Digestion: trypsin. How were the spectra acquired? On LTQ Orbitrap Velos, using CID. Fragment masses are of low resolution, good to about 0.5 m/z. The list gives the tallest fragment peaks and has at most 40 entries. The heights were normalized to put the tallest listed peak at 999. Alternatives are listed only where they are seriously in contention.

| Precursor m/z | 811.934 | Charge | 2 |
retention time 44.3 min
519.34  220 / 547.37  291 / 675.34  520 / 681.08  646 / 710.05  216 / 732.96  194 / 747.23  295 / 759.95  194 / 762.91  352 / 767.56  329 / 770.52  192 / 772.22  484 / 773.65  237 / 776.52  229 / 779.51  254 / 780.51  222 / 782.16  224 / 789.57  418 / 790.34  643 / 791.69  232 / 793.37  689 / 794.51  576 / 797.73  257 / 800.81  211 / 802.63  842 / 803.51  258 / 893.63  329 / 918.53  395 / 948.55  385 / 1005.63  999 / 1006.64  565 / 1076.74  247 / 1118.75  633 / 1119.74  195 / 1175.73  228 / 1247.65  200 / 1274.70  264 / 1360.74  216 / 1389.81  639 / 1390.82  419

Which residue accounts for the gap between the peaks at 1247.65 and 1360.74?
The gap comes to 113.09. The residue that fits is leucine or isoleucine (L/I), residue mass 113.08.

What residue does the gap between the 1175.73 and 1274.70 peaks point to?
The step is 98.97; valine (V) has residue mass 99.07 and matches it.

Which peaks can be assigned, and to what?
547.37 (y5); 675.34 (y7); 790.34 (y8); 918.53 (y9); 1118.75 (y11); 1247.65 (y12); 1360.74 (y13); 681.08 (y13²⁺); 948.55 (b8); 1076.74 (b10); 1175.73 (b11); 1274.70 (b12); 1389.81 (b13); 1005.63 (y10 or b9); 802.63 (parent-H2O²⁺); 1119.74 (y11 M+1); 1390.82 (b13 M+1)

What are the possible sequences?
#1 VYLELSKDGAVVDSK | very strong, 99%

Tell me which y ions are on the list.
y5, y7, y8, y9, y11, y12 and y13.

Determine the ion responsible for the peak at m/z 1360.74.
The peak at m/z 1360.74 is assigned to y13, which represents the last 13 residues (LELSKDGAVVDSK), charge 1+.

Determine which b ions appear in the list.
b8, b10, b11, b12 and b13.

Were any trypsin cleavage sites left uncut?
Cleavage did not occur after K7; the total is 1.